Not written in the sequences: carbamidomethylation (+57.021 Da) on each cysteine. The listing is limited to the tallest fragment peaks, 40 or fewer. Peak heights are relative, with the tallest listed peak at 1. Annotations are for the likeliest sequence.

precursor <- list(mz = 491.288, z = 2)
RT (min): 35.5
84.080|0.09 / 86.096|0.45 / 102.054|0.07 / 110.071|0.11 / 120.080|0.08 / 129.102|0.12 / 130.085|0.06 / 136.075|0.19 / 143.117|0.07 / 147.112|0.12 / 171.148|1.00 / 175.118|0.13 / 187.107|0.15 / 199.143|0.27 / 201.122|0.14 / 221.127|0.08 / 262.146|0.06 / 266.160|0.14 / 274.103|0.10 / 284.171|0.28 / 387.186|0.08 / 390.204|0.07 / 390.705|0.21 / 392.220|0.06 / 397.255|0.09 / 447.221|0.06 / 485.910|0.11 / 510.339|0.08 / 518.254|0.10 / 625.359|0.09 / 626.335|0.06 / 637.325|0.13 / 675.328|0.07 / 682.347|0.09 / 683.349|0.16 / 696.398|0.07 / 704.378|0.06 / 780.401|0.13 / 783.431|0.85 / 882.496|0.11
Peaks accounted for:
- 147.112: y1
- 284.171: y2
- 397.255: y3
- 510.339: y4
- 625.359: y5
- 696.398: y6
- 783.431: y7
- 392.220: y7^2
- 882.496: y8
- 199.143: b2
- 129.102: y1-H2O
- 130.085: y1-NH3
- 266.160: y2-H2O
- 171.148: a2
- 187.107: VS internal
- 274.103: SAD internal
- 387.186: SADI internal
- 84.080: imm K-NH3
- 86.096: imm L/I
- 110.071: imm H
Best candidate: VVSADILHK
Probability correct: 0.99
Competing matches: none in contention
PTMs: none; Chemical formula: C44H76N12O13; Theoretical neutral mass: 980.5655 Da; Intensity explained: 68%; Backbone bonds with an ion: 8 of 8; Measured neutral mass: 980.561 Da

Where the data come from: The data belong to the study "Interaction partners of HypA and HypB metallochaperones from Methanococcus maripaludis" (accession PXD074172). The sample material stems from Methanococcus maripaludis. The sample: material: Strep-Tactin affinity-purified protein complexes. The digestion used trypsin. Spectrometer: Orbitrap Fusion Lumos.